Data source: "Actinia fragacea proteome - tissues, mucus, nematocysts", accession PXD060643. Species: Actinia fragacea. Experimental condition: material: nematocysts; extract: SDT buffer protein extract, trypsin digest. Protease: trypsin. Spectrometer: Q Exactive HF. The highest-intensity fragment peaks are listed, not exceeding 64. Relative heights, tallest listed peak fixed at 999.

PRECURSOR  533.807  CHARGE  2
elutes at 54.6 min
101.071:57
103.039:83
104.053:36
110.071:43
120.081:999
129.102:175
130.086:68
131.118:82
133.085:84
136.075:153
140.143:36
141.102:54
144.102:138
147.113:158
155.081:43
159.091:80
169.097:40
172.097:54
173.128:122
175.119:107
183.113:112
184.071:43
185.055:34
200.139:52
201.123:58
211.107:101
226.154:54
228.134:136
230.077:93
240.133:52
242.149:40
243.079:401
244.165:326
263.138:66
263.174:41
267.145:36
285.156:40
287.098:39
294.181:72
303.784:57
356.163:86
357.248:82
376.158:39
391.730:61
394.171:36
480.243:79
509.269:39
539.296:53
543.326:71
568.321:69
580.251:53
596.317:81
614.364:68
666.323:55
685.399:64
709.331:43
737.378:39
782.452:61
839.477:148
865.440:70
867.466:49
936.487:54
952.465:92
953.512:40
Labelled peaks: 147.113 y1; 244.165 y2; 357.248 y3; 543.326 y4; 614.364 y5; 685.399 y6; 782.452 y7; 391.730 y7++; 839.477 y8; 953.512 y9; 228.134 b2; 285.156 b3; 129.102 y1-H2O; 130.086 y1-NH3; 226.154 y2-H2O; 936.487 y9-NH3; 211.107 b2-NH3; 267.145 b3-H2O; 200.139 a2; 240.133 internal-PAA; 539.296 internal-PAAWL; 159.091 immonium W
Assignment: LNGPAAWLPK, 0.99
Chemical formula: C51H79N13O12
Calculated mass: 1065.5971 Da
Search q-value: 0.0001
Protein match: Venom prothrombin activator oscutarin-C non-catalytic subunit-like isoform X1 (LOC116301397, A0A6P8IHY9)
Protein positions: 450-459
Measured neutral mass: 1065.599 Da
Stretches of unproven order: none